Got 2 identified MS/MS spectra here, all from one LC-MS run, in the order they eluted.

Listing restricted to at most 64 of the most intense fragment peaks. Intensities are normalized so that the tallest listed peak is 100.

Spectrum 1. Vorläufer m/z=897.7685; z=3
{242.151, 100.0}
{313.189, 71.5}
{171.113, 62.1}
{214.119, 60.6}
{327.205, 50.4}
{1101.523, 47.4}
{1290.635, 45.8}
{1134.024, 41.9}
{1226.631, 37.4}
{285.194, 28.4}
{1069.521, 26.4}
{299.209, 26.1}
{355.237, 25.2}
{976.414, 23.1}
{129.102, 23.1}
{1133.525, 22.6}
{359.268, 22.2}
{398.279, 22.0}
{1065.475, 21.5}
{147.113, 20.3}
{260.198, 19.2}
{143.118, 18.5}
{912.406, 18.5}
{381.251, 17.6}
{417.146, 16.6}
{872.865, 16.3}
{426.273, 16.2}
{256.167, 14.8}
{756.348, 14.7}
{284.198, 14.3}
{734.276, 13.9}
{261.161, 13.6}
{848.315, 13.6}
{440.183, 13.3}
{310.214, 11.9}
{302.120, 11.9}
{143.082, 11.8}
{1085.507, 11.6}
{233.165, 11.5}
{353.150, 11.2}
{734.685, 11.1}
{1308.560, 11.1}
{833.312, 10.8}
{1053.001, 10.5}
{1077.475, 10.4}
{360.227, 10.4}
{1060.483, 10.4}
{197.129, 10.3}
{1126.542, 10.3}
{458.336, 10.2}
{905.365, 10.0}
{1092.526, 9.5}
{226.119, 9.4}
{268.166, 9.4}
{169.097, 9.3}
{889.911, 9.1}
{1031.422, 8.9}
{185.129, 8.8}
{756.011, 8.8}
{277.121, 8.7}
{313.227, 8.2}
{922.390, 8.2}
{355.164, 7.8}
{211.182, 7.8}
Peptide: VAAALPGM(ox)DSTENKPSEDM(ox)QEVVLK
Conf.: highly likely, 90%
Chemical formula: C112H187N29O43S2 | Mass error: +2.1 ppm | Share of listed intensity explained: 59% | Source protein: Ras-related protein Rab6 (Rab6, O18334)
Peak annotations:
242.151: b3
313.189: b4
171.113: b2
214.119: int AAA
327.205: int AAAL
1101.523: y20-CH4SO(2+)
1290.635: y11
1134.024: y20(2+)+i
1226.631: y11-CH4SO
285.194: a4
129.102: y1-H2O
1133.525: y20(2+)
359.268: y3
398.279: a5
147.113: y1
260.198: y2
143.118: a2
417.146: int PGM(ox)D
426.273: b5
256.167: int AAL
302.120: int PGM(ox)
458.336: y4
268.166: int LPG

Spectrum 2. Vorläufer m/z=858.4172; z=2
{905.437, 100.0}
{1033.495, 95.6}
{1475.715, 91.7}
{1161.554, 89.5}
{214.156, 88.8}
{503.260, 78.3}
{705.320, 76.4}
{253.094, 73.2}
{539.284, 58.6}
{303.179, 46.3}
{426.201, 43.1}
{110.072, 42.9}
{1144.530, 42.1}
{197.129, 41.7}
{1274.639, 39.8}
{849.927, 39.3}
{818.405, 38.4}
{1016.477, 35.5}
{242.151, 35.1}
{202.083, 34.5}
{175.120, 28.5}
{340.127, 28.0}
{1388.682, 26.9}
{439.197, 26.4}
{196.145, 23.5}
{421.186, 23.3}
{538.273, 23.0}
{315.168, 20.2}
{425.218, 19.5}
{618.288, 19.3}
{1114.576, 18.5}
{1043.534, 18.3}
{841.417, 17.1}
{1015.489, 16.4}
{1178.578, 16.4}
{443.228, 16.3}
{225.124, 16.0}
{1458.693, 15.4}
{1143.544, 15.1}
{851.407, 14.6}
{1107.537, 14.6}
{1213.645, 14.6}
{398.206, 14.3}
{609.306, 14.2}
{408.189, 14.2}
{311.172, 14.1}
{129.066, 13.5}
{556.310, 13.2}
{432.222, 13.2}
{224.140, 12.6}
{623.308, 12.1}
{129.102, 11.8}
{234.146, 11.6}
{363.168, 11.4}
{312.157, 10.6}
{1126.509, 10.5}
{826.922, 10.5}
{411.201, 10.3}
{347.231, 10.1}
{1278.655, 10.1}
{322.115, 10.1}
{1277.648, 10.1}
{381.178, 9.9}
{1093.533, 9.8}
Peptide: HDSVVAGGGAIEM(ox)ELSK
Conf.: almost certain, 99%
Chemical formula: C71H118N20O27S | Mass error: +0.1 ppm | Share of listed intensity explained: 34% | Source protein: T-complex protein 1 subunit eta (CCT7, Q9VHL2)
Peak annotations:
1033.495: y10-NH3
1161.554: y12-NH3
253.094: b2
426.201: b10(2+)
110.072: immonium H
242.151: int GAI
340.127: b3
439.197: b4
421.186: b4-H2O
1114.576: y12-CH4SO
1178.578: y12
851.407: b10
1107.537: y11
1213.645: y13-CH4SO
609.306: b6
623.308: y5
129.102: y1-H2O
234.146: y2
411.201: a4
347.231: y3
1278.655: y13+i
322.115: b3-H2O
1277.648: y13
1093.533: b12

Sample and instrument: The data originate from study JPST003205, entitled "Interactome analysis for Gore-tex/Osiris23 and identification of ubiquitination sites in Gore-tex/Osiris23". The sample comes from Drosophila melanogaster. Sample conditions: strain: Schneider 2 (S2) cells; material: cultured cells; medium: Sf-900II serum-free medium. Protease for the digest: trypsin.